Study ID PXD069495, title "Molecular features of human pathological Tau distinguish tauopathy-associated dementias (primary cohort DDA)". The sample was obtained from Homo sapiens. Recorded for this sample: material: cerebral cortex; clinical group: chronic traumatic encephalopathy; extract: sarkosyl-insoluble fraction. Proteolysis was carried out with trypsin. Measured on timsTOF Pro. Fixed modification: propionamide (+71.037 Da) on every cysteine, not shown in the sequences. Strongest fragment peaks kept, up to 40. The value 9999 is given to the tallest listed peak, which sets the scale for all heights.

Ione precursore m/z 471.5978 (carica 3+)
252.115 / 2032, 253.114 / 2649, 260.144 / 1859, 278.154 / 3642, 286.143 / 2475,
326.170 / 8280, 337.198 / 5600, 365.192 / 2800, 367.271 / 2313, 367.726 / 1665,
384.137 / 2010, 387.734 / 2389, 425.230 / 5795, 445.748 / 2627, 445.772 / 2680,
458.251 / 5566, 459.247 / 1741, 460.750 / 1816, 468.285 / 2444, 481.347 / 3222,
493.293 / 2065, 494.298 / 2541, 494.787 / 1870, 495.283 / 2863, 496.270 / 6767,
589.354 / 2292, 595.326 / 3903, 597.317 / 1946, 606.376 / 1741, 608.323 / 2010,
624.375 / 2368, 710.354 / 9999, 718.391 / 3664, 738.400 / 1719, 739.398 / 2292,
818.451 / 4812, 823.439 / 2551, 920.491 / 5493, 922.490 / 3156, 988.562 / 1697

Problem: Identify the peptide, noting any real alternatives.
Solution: GHGLKPLDVAFMK - high

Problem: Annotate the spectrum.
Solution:
mz,ion
260.144,y2-H2O
278.154,y2
326.170,internal-PLD
337.198,a4
365.192,b4
460.750,y8²⁺
493.293,b5
494.787,b10²⁺
595.326,y5
710.354,y6
818.451,b8
823.439,y7
920.491,y8
988.562,b10